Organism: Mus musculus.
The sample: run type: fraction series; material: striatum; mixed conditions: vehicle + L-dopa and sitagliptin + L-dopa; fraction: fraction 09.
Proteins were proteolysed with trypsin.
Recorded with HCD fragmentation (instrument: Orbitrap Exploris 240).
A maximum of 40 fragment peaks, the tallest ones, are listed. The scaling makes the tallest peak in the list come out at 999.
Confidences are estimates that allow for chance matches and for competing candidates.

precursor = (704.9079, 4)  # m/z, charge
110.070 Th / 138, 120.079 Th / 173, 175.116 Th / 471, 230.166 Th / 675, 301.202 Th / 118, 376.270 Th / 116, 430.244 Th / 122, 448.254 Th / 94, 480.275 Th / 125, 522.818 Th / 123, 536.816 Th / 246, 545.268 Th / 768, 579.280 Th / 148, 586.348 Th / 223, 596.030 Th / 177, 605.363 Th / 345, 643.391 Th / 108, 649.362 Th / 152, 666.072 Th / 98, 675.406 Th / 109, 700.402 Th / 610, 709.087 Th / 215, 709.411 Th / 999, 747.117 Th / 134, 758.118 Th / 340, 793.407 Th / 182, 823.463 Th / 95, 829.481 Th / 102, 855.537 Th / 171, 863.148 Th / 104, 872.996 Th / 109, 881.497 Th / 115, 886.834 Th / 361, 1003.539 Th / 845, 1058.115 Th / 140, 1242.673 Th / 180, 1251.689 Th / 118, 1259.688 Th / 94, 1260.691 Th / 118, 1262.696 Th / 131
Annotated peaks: y(1) 175.12, y(4) 579.28, y(6) 793.41, y(8) 1003.54, y(10)^2+ 709.41, y(12)^2+ 823.46, y(13)^2+ 873.00, y(16)^3+ 758.12, b(1) 301.20, b(2) 430.24, b(3) 545.27, b(5)^2+ 480.28, b(6)^2+ 536.82, b(7)^2+ 586.35, b(9)^2+ 700.40, b(11)^3+ 605.36, b(13)^3+ 675.41, b(14)^3+ 709.09, b(18)^3+ 881.50, int N(+0.98)GK(+229.16)L 643.39, imm. F 120.08, tag ion 230.17
Assignment: (+229.16)-AEN(+0.98)GK(+229.16)LVIN(+0.98)GK(+229.16)PITIFQER
Probability: 99%
Share of listed intensity explained: 74% | Backbone bonds with an ion: 12 of 18 | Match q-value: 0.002 | Neutral mass: 2815.602 Da